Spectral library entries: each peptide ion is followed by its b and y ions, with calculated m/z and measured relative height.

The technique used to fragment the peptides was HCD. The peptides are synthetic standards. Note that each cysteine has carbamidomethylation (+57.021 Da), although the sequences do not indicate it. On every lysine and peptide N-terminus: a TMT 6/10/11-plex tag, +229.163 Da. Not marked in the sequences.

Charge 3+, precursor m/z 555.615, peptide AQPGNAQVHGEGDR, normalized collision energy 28
995.547(32) (b8)
896.479(33) (b7)
769.359(35) (y7)
768.420(24) (b6)
745.863(84) (b13^2)
697.383(29) (b5)
670.290(100) (y6)
659.839(12) (b11^2)
618.789(15) (y12^2)
595.317(11) (b10^2)
583.340(16) (b4)
566.807(46) (b9^2)
541.752(7) (y10^2)
533.231(86) (y5)
484.731(19) (y9^2)
476.210(8) (y4)
449.212(6) (y8^2)
429.266(51) (b2)
385.183(9) (y7^2)
347.167(12) (y3)
335.649(84) (y6^2)
175.119(54) (y1)

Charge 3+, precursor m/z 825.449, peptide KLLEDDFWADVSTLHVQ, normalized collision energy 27
1417.675(8) (y12)
1302.648(15) (y11)
1164.636(15) (b16^2)
1155.579(12) (y10)
1115.101(10) (b15^2)
1046.572(35) (b14^2)
990.030(22) (b13^2)
969.500(18) (y9)
939.506(18) (b12^2)
898.463(12) (y8)
895.990(45) (b11^2)
846.456(100) (b10^2)
788.942(42) (b9^2)
783.436(22) (y7)
753.424(57) (b8^2)
684.367(20) (y6)
660.384(52) (b7^2)
597.336(8) (y5)
586.850(72) (b6^2)
529.337(42) (b5^2)
496.288(15) (y4)
471.823(15) (b4^2)
407.302(10) (b3^2)
383.204(68) (y3)
350.760(8) (b2^2)
246.145(20) (y2)
147.076(25) (y1)

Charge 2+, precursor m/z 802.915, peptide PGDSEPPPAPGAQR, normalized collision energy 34
1106.559(31) (y11)
1077.541(19) (b9)
890.484(100) (y9)
812.399(12) (b6)
793.432(25) (y8)
715.346(88) (b5)
696.379(6) (y7)
586.303(12) (b4)
528.289(12) (y5)
499.271(81) (b3)
175.119(12) (y1)

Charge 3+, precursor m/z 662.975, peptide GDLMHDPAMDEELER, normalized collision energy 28
1204.515(6) (y10)
1089.488(38) (y9)
992.435(4) (y8)
921.398(8) (y7)
906.903(1) (b14^2)
898.429(13) (b6)
793.353(1) (y13^2)
790.358(6) (y6)
785.839(2) (b12^2)
783.402(4) (b5)
721.318(1) (b11^2)
675.331(6) (y5)
671.291(5) (y11^2)
656.797(4) (b10^2)
646.343(27) (b4)
602.761(2) (y10^2)
599.283(2) (b9^2)
545.248(21) (y9^2)
533.763(11) (b8^2)
515.303(7) (b3)
498.245(4) (b7^2)
449.718(100) (b6^2)
417.246(2) (y3)
402.219(5) (b2)
392.205(17) (b5^2)
175.119(3) (y1)

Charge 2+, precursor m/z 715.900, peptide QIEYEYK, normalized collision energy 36
1073.572(57) (y6)
1055.525(19) (b6)
960.488(46) (y5)
892.461(51) (b5)
831.445(46) (y4)
763.419(24) (b4)
668.382(28) (y3)
600.355(62) (b3)
539.339(60) (y2)
471.313(42) (b2)
376.276(36) (y1)
358.229(100) (b1)

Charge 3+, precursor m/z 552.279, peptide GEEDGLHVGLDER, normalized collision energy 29
967.468(2) (b7)
830.409(46) (b6)
825.421(8) (y7)
740.859(6) (b12^2)
717.325(16) (b5)
688.362(43) (y6)
676.338(99) (b11^2)
660.304(29) (b4)
618.825(4) (b10^2)
589.294(63) (y5)
562.283(10) (b9^2)
555.781(4) (y10^2)
545.277(5) (b3)
533.772(28) (b8^2)
532.273(4) (y4)
498.267(24) (y9^2)
484.238(89) (b7^2)
469.756(2) (y8^2)
419.188(2) (y3)
413.214(36) (y7^2)
304.162(100) (y2)
175.119(11) (y1)

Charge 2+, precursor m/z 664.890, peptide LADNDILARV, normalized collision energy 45
986.527(5) (y9)
984.556(4) (b7)
915.489(2) (y8)
871.472(15) (b6)
800.462(17) (y7)
758.388(100) (b5)
686.420(7) (y6)
643.361(14) (b4)
571.393(34) (y5)
529.318(33) (b3)
458.309(6) (y4)
414.291(18) (b2)
345.224(5) (y3)
343.254(32) (b1)
274.187(7) (y2)